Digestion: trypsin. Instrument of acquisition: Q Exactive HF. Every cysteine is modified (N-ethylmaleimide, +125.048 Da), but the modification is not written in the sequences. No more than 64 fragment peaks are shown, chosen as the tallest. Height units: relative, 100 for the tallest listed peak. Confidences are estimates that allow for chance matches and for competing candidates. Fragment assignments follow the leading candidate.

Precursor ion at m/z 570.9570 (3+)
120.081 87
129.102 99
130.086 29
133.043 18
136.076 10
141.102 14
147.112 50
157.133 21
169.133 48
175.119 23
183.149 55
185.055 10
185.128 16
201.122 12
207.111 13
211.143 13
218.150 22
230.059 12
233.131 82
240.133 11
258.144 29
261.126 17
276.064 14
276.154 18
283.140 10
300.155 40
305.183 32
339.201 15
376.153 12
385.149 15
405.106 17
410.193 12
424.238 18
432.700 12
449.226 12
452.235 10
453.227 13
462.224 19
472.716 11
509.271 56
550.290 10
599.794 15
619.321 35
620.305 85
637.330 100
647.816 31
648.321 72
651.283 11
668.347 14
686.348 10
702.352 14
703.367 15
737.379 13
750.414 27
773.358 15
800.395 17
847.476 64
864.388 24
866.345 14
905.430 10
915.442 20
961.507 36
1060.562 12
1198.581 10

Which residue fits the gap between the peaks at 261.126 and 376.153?
Observed difference: 115.027. Matching residue: aspartate (D). Residue mass: 115.027.

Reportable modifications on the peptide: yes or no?
Yes, this peptide has oxidation on M1 and oxidation on M4.

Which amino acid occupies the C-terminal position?
That is lysine (K).

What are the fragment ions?
y6 637.33; y1-H2O 129.10; Imm-F 120.08; y6-NH3 620.31; a2 233.13; y5 509.27; PI-CO internal 183.15; y1 147.11; y9 961.51; y6-H2O 619.32; y3 305.18; y1-NH3 130.09; y7 750.41; b7 864.39; y2 218.15; y8^2+ 424.24; b2 261.13; b7-CH4SO 800.40; PIQ internal 339.20; PI internal 211.14; b7^2+ 432.70; b3 376.15; y2-NH3 201.12; b5 651.28; b8-NH3^2+ 472.72; b6-CH4SO 686.35

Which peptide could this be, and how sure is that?
M[Oxidation]LDM[Oxidation]KVNPIQGFSAK
Estimated probability: 99%

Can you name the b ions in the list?
b2, b3, b5 and b7.

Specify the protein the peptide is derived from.
Cytochrome c oxidase subunit 4 isoform 1, mitochondrial (Cox4i1, P10888), residues 145 to 159; the same sequence is also encoded elsewhere (other genes: 1).

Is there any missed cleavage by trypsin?
The count is 1, after K5.

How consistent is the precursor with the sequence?
Referenced to the computed m/z of 570.9566, the error is +0.6 ppm.